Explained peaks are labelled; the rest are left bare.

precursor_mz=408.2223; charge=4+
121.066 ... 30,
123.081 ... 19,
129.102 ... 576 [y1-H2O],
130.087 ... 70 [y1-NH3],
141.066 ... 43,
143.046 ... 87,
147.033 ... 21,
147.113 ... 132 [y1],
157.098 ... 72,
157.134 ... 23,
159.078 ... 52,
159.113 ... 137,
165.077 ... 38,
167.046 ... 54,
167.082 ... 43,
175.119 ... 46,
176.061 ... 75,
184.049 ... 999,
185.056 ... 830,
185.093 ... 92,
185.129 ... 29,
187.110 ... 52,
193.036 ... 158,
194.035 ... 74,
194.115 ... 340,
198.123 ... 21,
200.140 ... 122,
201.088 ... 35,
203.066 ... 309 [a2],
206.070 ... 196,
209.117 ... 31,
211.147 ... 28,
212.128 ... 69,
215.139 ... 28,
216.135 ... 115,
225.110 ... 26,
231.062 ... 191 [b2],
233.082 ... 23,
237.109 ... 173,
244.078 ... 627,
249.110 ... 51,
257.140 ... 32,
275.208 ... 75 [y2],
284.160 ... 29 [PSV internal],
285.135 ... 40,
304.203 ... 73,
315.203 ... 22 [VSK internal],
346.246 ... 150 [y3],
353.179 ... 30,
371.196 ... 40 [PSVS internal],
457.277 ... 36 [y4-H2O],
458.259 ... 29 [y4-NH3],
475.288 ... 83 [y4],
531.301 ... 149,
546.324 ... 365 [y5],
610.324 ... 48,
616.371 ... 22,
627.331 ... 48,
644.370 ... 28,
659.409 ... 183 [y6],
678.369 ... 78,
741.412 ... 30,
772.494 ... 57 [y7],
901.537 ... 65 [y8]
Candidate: DDPSVSKEILAEAKK (99%)
Mods: none; Elemental formula: C70H120N18O26; Monoisotopic mass: 1628.8621 Da; Mass error: -1.2 ppm; Backbone bonds with an ion: 9 of 14; From protein: Immunoglobulin G-binding protein A (spa, P38507); Organism: Staphylococcus aureus; Measured neutral mass: 1628.860 Da; Residues the ladder does not order: P3-K7

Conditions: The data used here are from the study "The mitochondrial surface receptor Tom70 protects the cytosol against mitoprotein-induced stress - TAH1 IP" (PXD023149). The biological source of the sample is Saccharomyces cerevisiae. Sample details: material: cell lysate; extract: GFP-Trap immunoprecipitate. Cleavage enzyme: trypsin. The instrument was Q Exactive HF. Note that fragments of known charge are reported as if singly charged.